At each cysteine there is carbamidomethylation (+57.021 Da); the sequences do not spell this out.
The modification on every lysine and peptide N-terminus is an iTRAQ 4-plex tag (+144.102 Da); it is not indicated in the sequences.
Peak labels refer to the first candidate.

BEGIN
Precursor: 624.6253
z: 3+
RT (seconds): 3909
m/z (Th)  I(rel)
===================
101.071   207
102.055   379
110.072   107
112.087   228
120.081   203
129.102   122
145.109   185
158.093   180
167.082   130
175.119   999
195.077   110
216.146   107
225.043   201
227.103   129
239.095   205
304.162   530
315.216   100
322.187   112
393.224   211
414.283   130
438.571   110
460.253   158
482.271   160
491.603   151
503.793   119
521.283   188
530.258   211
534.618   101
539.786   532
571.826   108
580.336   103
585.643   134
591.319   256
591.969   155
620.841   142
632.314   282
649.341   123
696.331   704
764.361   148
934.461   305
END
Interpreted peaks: 102.055 = immonium E, 112.087 = immonium R-NH3, 145.109 = intact tag, 158.093 = y1-NH3, 175.119 = y1, 216.146 = b1, 227.103 = int(PE), 304.162 = y2, 315.216 = b2, 414.283 = b3, 482.271 = b7²⁺, 530.258 = y4, 539.786 = b8²⁺, 591.969 = precursor-H3PO4³⁺, 696.331 = y6-H3PO4
Suggested sequence: AVVYRETDPS[+79.9663]PEER - 0.99
Modifications: phosphorylation on S10 | Precursor mass error: -2.3 ppm | Cleavages seen: 8 of 13 | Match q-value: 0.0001 | From protein: Band 4.1-like protein 1 (Epb41l1, Q9Z2H5) | Position in protein: 859-872 | Organism: Mus musculus | Residues the ladder does not order: Y4-T7, P9-S10, P11-E12

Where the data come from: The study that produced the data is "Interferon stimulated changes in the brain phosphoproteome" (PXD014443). The biological material was derived from Mus musculus. Sample details: material: primary astrocytes; extract: singly phosphorylated peptides; fraction: 2. The proteins were cleaved with trypsin. The instrument in this experiment was Q Exactive.